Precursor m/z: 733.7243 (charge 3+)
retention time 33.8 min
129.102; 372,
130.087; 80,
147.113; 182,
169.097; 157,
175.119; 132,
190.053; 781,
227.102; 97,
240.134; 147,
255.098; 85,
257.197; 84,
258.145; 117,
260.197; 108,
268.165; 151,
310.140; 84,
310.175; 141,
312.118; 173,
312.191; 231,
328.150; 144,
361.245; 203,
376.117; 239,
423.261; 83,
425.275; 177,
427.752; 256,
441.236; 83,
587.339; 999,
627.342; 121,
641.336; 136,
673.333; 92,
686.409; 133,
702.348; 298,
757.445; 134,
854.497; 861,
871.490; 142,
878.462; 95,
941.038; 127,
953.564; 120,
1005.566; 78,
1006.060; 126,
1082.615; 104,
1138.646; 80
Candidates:
1) (ac)-M(ox)EGVEEKKKEVPAVPETLK	0.99
PTMs: acetylation on the N-terminus and oxidation on M1
Formula: C96H163N23O33S
Monoisotopic mass: 2198.1504 Da
Mass error: +0.3 ppm
Share of listed intensity explained: 79%
From protein: Large ribosomal subunit protein uL30 (RPL7, P18124)
Organism: Homo sapiens
Precursor neutral mass: 2198.151 Da
Residues whose order the peaks leave open: V4-K9, P15-E16
Labelled peaks:
129.102 → y1-H2O
130.087 → y1-NH3
147.113 → y1
169.097 → internal PA
190.053 → b1
227.102 → internal PE
240.134 → internal EK-H2O
255.098 → b2-CH4SO
257.197 → internal KK
258.145 → internal EK
260.197 → y2
268.165 → internal VPA
310.140 → internal PET-H2O
312.118 → b3-CH4SO
328.150 → internal PET
361.245 → y3
376.117 → b3
427.752 → y8++
441.236 → internal PETL
587.339 → y5
673.333 → b11++
686.409 → y6
757.445 → y7
854.497 → y8
941.038 → y17++
953.564 → y9
1005.566 → y18++
1006.060 → y18++ 13C
1082.615 → y10

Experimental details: organism=Homo sapiens. Sample details: clinical group: histologically normal; time: fetal; material: ovary; extract: basic reversed-phase peptide fractionation; method: basic reversed-phase fractionation, LTQ Orbitrap Elite; fraction: 14. Digestion of the proteins employed trypsin. Method used for fragmentation: HCD.